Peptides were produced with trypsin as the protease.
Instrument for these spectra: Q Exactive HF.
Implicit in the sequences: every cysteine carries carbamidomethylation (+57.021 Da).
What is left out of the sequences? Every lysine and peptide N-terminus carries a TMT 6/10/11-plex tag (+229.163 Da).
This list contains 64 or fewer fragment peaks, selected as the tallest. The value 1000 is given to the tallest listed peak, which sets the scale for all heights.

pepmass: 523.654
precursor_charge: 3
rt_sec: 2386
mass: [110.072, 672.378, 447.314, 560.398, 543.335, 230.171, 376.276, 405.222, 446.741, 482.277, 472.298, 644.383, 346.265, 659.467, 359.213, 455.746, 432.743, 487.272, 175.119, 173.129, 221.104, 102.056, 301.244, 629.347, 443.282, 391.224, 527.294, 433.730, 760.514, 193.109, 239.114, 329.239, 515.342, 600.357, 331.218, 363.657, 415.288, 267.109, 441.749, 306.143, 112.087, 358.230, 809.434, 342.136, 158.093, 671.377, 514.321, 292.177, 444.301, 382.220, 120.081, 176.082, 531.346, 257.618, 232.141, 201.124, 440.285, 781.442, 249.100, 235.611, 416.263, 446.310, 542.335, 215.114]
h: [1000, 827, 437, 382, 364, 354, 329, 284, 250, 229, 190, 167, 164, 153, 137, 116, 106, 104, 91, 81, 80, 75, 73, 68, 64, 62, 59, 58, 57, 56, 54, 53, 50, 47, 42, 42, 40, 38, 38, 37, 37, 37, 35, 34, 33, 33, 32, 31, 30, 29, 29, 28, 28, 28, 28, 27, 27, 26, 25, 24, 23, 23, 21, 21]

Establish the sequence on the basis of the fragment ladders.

The precursor, m/z 523.654 with charge state 3+, has neutral mass 1567.940 Da.

y ladder, starting at 19.018 for water plus a proton, read from the C-terminus:
y1 376.276: +357.258 = K(+229.16)
y2 447.314: +71.038 = A
y3 560.398: +113.084 = L/I
y4 659.467: +99.069 = V
y5 760.514: +101.047 = T
Delta (MH+ - last y): 808.43 = an open gap

Reading the b ions from the N-terminus, with a proton (1.007) as the start:
b1 359.213: +358.206 = E with the terminal +229.16
b2 472.298: +113.085 = L/I
b3 543.335: +71.037 = A
b4 672.378: +129.043 = E
b5 809.434: +137.056 = H

The peptide ELAEHTVIAK is the match, with a theoretical mass of 1567.934 Da. Caveat: nothing in these steps tells L from I.

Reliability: 99%
Annotated peaks: 102.056 imm E, 110.072 imm H, 173.129 internal-TV-CO, 201.124 internal-TV, 221.104 internal-HT-H2O, 230.171 tag ion, 239.114 internal-HT, 249.100 internal-EH-H2O, 267.109 internal-EH, 331.218 a1+, 359.213 b1+, 376.276 y1+, 405.222 b5++, 440.285 y6-H2O++, 444.301 a2+, 446.741 b6-H2O++, 447.314 y2+, 455.746 b6++, 472.298 b2+, 515.342 a3+, 543.335 b3+, 560.398 y3+, 644.383 a4+, 659.467 y4+, 672.378 b4+, 760.514 y5+, 781.442 a5+, 809.434 b5+